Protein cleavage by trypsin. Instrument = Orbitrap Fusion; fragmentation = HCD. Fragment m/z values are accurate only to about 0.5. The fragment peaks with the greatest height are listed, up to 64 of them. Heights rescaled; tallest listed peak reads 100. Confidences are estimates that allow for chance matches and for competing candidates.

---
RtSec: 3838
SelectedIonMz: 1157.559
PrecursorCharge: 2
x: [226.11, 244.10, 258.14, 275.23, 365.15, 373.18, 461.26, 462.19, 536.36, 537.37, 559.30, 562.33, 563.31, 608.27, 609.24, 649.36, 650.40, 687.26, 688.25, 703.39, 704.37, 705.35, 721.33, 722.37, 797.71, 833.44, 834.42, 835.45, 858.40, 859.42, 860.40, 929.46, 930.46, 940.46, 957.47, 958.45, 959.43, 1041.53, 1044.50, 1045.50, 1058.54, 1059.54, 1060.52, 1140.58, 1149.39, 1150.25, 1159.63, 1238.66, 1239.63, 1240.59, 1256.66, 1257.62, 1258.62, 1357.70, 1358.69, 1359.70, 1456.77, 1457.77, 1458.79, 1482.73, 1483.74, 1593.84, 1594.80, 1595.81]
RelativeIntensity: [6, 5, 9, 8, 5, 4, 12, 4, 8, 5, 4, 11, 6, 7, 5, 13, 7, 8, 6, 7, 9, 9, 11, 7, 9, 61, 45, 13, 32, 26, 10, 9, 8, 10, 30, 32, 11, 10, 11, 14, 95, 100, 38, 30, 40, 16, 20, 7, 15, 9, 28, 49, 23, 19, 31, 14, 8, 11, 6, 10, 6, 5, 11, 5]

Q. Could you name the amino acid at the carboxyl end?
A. Lysine, i.e. K.

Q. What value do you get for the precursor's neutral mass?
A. Using (m/z − 1.00728) × 2, the mass is 2313.103 Da.

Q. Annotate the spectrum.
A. 275.23 y2 +QK | 461.26 y4 +GE | 562.33 y5 +T | 649.36 y6 +S | 833.44 y8 +PS | 1058.54 y10 +PQ | 1357.70 y13 +SLV | 1456.77 y14 +V | 1593.84 y15 +H | 797.71 y15^2+ | 244.10 b2 +EN | 608.27 b5 +FCN | 721.33 b6 +I | 858.40 b7 +H | 957.47 b8 +V | 1044.50 b9 +S | 1256.66 b11 +LV | 258.14 y2-NH3 | 1041.53 y10-NH3 | 226.11 b2-H2O | 373.18 b3-H2O | 703.39 b6-H2O | 704.37 b6-NH3 | 940.46 b8-NH3 | 1238.66 b11-H2O | 1239.63 b11-NH3 | 929.46 a8 | 1140.58 b10-NH3 or y11-NH3 | 462.19 y4 M+1 | 650.40 y6 M+1 | 1240.59 b11-NH3 M+1

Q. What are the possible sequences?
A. ENFCNIHVSLVPQPSSTGEQK
Confidence in the match: 0.99
Not ruled out: n/a